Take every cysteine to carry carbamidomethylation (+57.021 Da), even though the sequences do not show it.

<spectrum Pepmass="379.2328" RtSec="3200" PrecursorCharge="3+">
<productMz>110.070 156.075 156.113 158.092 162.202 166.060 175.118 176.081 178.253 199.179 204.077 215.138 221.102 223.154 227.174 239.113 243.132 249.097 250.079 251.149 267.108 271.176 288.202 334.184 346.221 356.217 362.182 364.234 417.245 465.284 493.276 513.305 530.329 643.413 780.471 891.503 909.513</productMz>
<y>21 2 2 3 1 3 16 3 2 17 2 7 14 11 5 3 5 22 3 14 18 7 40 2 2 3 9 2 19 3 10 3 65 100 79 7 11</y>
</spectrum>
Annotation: y1 = 175.118; y2 = 288.202; y3 = 417.245; y4 = 530.329; y5 = 643.413; y6 = 780.471; y7 = 909.513; b2 = 227.174; b3 = 356.217; b4 = 493.276; y1-NH3 = 158.092; y2-NH3 = 271.176; y4-NH3 = 513.305; y7-H2O = 891.503; a2 = 199.179; a4 = 465.284; internal IE-CO = 215.138; internal HL-CO = 223.154; internal EH-CO = 239.113; internal IE = 243.132; internal EH-H2O = 249.097; internal HL = 251.149; internal EH = 267.108; internal HLL = 364.234; imm. H = 110.070
Proposed sequence: LIEHLLEIR, 99%
Modified residues: none
Formula: C52H90N14O14
Precursor mass error: +0.4 ppm
Matched intensity: 92%
Cleavages seen: 7 of 8
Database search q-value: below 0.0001
Taxon: Staphylococcus aureus
Residues whose order the peaks leave open: none

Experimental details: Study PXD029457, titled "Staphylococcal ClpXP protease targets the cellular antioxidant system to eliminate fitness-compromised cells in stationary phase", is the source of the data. In terms of species, the sample is from Staphylococcus aureus. The protease used was trypsin. The experiment used Orbitrap Fusion Lumos as its mass spectrometer.